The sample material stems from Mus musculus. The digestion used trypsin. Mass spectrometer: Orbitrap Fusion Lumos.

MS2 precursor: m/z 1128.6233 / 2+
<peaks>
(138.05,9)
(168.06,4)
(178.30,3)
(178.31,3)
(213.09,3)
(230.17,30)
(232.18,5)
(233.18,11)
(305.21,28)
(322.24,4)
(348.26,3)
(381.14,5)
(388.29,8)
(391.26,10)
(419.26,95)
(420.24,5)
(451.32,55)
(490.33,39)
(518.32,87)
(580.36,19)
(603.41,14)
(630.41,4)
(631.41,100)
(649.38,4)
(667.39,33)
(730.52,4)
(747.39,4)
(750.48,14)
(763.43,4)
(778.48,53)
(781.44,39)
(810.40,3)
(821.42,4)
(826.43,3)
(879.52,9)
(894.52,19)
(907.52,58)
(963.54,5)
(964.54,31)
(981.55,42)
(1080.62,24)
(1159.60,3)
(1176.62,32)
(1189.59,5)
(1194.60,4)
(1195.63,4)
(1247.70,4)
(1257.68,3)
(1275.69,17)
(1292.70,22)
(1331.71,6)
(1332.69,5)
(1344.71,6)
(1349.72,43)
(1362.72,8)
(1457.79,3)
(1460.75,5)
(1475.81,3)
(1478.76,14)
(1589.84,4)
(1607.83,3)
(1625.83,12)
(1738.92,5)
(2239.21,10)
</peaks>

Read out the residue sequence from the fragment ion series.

The precursor ion at m/z 1128.6233 carries charge 2+, so its neutral mass is 2255.232 Da.

The y-ion series, read from the C-terminus, with a start of 19.018 (water plus a proton):
y1 451.32: +432.30 = K(+304.21)
y2 580.36: +129.04 = E
y3 667.39: +87.03 = S
y4 781.44: +114.05 = N
y5 894.52: +113.08 = L/I
y6 981.55: +87.03 = S
y7 1080.62: +99.07 = V
y9 1292.70: +212.08 = tentatively D + P, order unknown
y10 1349.72: +57.02 = G
y11 1478.76: +129.04 = E
y12 1625.83: +147.07 = F
y13 1738.92: +113.09 = L/I
What remains between the final y ion and the whole peptide (MH+)? 517.32 = tentatively G + R, or N + V, after taking off the terminal +304.21, order unknown

b ions in order from the N-terminus, measured from a proton (1.007):
b1 419.26: +418.25 = N with the terminal +304.21
b2 518.32: +99.06 = V
b3 631.41: +113.09 = L/I
b4 778.48: +147.07 = F
b5 907.52: +129.04 = E
b6 964.54: +57.02 = G
b8 1176.62: +212.08 = tentatively D + P, order unknown
b9 1275.69: +99.07 = V
b10 1362.72: +87.03 = S
b11 1475.81: +113.09 = L/I
b12 1589.84: +114.03 = N
What remains between the final b ion and the whole peptide (MH+, less water)? 648.39 = a gap, left open

Combined: [+304.2071]-NVLFEG<gap 212.08>VSLNSEK[+304.2071]. These steps give only the mass of each gap. L stands for leucine or isoleucine, which have the same mass.

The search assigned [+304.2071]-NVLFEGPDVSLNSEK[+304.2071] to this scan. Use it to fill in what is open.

212.08 = PD (calculated 212.080)
Peptide mass: 2255.229 Da (calculated).

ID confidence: 99%
Marked peaks:
- 213.09: PD internal
- 305.21: tag ion
- 391.26: a1
- 419.26: b1
- 451.32: y1
- 490.33: a2
- 518.32: b2
- 580.36: y2
- 603.41: a3
- 631.41: b3
- 649.38: y3-H2O
- 667.39: y3
- 750.48: a4
- 763.43: y4-H2O
- 778.48: b4
- 781.44: y4
- 879.52: a5
- 894.52: y5
- 907.52: b5
- 963.54: y6-H2O
- 964.54: b6
- 981.55: y6
- 1080.62: y7
- 1159.60: b8-NH3
- 1176.62: b8
- 1257.68: b9-H2O
- 1275.69: b9
- 1292.70: y9
- 1331.71: y10-H2O
- 1332.69: y10-NH3
- 1344.71: b10-H2O
- 1349.72: y10
- 1362.72: b10
- 1457.79: b11-H2O
- 1460.75: y11-H2O
- 1475.81: b11
- 1478.76: y11
- 1589.84: b12
- 1607.83: y12-H2O
- 1625.83: y12
- 1738.92: y13